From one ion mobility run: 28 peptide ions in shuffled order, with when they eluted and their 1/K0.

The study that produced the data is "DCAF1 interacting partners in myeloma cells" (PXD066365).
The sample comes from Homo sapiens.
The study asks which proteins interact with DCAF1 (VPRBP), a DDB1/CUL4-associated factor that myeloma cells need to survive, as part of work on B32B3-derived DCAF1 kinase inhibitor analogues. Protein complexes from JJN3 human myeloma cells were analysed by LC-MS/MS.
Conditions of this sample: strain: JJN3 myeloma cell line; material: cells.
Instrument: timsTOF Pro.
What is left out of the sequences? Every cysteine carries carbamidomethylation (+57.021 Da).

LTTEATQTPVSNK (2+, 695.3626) RT 38.7 min; 1/K0 = 0.970
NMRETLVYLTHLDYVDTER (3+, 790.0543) RT 95.3 min; 1/K0 = 0.971
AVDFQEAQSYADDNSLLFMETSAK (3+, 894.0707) RT 100.7 min; 1/K0 = 1.061
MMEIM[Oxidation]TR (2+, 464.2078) RT 42.2 min; 1/K0 = 0.817
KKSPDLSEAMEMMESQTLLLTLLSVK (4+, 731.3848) RT 115.0 min; 1/K0 = 0.928
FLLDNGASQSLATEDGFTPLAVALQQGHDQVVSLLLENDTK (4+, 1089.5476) RT 117.4 min; 1/K0 = 1.242
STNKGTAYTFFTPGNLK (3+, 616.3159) RT 72.7 min; 1/K0 = 0.820
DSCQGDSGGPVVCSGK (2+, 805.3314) RT 35.2 min; 1/K0 = 0.973
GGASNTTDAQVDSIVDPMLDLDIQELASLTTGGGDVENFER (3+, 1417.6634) RT 118.8 min; 1/K0 = 1.236
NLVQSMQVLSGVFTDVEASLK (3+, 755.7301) RT 118.8 min; 1/K0 = 1.029
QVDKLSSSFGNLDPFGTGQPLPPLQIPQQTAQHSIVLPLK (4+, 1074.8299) RT 107.4 min; 1/K0 = 1.025
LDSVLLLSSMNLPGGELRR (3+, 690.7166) RT 98.6 min; 1/K0 = 0.920
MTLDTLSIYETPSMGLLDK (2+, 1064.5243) RT 105.5 min; 1/K0 = 1.217
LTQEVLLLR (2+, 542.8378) RT 74.7 min; 1/K0 = 0.873
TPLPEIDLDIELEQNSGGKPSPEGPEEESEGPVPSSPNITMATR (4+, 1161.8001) RT 100.0 min; 1/K0 = 1.024
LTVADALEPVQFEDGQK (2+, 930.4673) RT 92.5 min; 1/K0 = 1.104
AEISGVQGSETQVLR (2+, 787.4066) RT 59.8 min; 1/K0 = 1.018
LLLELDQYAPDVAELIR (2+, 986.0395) RT 112.0 min; 1/K0 = 1.163
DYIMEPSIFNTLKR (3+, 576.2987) RT 93.2 min; 1/K0 = 0.858
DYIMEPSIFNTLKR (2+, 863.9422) RT 93.2 min; 1/K0 = 1.119
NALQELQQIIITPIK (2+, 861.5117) RT 109.6 min; 1/K0 = 1.052
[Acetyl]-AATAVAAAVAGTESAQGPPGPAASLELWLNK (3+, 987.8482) RT 115.8 min; 1/K0 = 1.144
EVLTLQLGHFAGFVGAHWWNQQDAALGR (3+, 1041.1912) RT 106.9 min; 1/K0 = 1.187
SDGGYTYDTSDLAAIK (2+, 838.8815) RT 75.0 min; 1/K0 = 1.065
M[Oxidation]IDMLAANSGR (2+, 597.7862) RT 52.2 min; 1/K0 = 0.871
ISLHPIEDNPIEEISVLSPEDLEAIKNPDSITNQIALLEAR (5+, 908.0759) RT 112.7 min; 1/K0 = 1.056
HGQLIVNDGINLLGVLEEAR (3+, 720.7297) RT 106.7 min; 1/K0 = 0.970
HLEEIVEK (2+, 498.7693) RT 35.9 min; 1/K0 = 0.843